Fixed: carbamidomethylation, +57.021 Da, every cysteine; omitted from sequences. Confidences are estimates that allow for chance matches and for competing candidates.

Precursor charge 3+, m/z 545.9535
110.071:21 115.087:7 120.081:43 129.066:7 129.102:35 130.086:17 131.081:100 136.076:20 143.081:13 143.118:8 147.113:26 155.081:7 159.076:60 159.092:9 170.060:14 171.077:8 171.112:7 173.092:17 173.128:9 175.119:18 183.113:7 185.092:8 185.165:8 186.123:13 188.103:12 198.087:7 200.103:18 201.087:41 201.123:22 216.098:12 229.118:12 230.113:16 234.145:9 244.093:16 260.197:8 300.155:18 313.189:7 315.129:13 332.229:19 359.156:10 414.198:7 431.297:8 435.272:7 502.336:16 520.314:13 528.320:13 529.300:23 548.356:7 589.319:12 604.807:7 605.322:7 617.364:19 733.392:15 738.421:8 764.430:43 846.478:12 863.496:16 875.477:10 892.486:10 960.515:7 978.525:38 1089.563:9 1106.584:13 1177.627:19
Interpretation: NTVLTTMHAFPYIK (0.90)
Chemical formula: C76H118N18O20S
Calculated mass: 1634.8490 Da
Explained intensity: 26%
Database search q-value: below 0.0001
Protein match: Dedicator of cytokinesis protein 8 (Dock8, Q8C147)
Precursor neutral mass: 1634.839 Da
Stretches of unproven order: N1-T2, V3-L4, T6-M7, A9-F10, P11-Y12
Matched peaks:
- 120.081: F immonium
- 129.102: y1-H2O
- 147.113: y1
- 529.300: b5
- 110.071: H immonium
- 136.076: Y immonium
- 130.086: y1-NH3
- 520.314: y4
- 216.098: b2
- 188.103: a2
- 875.477: y7
- 1089.563: y9-H2O
- 260.197: y2
- 738.421: y6
- 198.087: b2-H2O
- 604.807: y10(2+)
Likely interfering peptide: SAAEVAQDVFDAVGKK/3 at m/z 545.62, with b2 159.076, b3 230.113, y3 332.229, b4 359.156, y4 431.297, y5 502.336, y6 617.364, y7 764.430, y8 863.496, y9 978.525, y10 1106.584, y11 1177.627

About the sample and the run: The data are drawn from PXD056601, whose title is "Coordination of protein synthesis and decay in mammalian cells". Sample source (organism): Mus musculus. Digestion: trypsin. Acquisition details: instrument Orbitrap Exploris 480, fragmentation HCD.